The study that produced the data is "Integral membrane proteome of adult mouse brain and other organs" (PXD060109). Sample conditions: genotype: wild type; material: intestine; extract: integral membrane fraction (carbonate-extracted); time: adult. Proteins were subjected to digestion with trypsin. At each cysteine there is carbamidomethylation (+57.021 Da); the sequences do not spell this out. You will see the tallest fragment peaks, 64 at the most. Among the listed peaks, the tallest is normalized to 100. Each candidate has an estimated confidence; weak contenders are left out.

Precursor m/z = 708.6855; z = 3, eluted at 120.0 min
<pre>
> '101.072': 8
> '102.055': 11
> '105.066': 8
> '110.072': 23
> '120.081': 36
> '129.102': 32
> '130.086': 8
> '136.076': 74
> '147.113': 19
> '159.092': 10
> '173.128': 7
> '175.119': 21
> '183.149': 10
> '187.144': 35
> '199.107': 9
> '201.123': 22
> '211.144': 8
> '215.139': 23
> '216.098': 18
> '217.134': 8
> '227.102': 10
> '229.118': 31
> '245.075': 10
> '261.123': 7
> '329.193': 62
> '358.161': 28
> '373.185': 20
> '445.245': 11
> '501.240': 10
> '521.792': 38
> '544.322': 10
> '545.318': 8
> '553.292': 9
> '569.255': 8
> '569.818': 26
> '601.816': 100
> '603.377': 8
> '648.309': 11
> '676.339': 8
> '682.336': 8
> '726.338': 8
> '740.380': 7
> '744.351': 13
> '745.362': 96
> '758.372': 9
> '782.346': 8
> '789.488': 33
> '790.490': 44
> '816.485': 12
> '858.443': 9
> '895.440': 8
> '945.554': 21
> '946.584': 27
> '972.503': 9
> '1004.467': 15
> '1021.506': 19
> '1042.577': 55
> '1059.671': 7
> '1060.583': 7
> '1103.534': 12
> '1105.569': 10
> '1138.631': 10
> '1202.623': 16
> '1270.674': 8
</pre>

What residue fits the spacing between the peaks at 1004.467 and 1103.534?
The residue mass of valine (V) is 99.068, which matches the gap of 99.067.

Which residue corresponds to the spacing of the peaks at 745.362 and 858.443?
The difference is 113.081, which corresponds to leucine or isoleucine (L/I), residue mass 113.084.

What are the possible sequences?
ENKGSIDPYVYLPFGN(+0.98)GPR [98%]

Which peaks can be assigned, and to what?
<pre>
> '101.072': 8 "n/a"
> '102.055': 11 "a1"
> '105.066': 8 "n/a"
> '110.072': 23 "n/a"
> '120.081': 36 "imm F"
> '129.102': 32 "n/a"
> '130.086': 8 "n/a"
> '136.076': 74 "imm Y"
> '147.113': 19 "n/a"
> '159.092': 10 "n/a"
> '173.128': 7 "n/a"
> '175.119': 21 "y1"
> '183.149': 10 "n/a"
> '187.144': 35 "n/a"
> '199.107': 9 "n/a"
> '201.123': 22 "n/a"
> '211.144': 8 "n/a"
> '215.139': 23 "n/a"
> '216.098': 18 "a2"
> '217.134': 8 "n/a"
> '227.102': 10 "n/a"
> '229.118': 31 "n/a"
> '245.075': 10 "n/a"
> '261.123': 7 "n/a"
> '329.193': 62 "y3"
> '358.161': 28 "n/a"
> '373.185': 20 "y7++"
> '445.245': 11 "n/a"
> '501.240': 10 "y5"
> '521.792': 38 "n/a"
> '544.322': 10 "n/a"
> '545.318': 8 "n/a"
> '553.292': 9 "n/a"
> '569.255': 8 "n/a"
> '569.818': 26 "n/a"
> '601.816': 100 "n/a"
> '603.377': 8 "n/a"
> '648.309': 11 "y6"
> '676.339': 8 "n/a"
> '682.336': 8 "y12-NH3++"
> '726.338': 8 "b7-H2O"
> '740.380': 7 "n/a"
> '744.351': 13 "b7"
> '745.362': 96 "y7"
> '758.372': 9 "n/a"
> '782.346': 8 "n/a"
> '789.488': 33 "n/a"
> '790.490': 44 "n/a"
> '816.485': 12 "n/a"
> '858.443': 9 "y8"
> '895.440': 8 "n/a"
> '945.554': 21 "n/a"
> '946.584': 27 "n/a"
> '972.503': 9 "n/a"
> '1004.467': 15 "b9"
> '1021.506': 19 "y9"
> '1042.577': 55 "n/a"
> '1059.671': 7 "n/a"
> '1060.583': 7 "n/a"
> '1103.534': 12 "b10"
> '1105.569': 10 "n/a"
> '1138.631': 10 "n/a"
> '1202.623': 16 "n/a"
> '1270.674': 8 "n/a"
</pre>

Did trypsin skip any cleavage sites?
It contains 1, located after K3.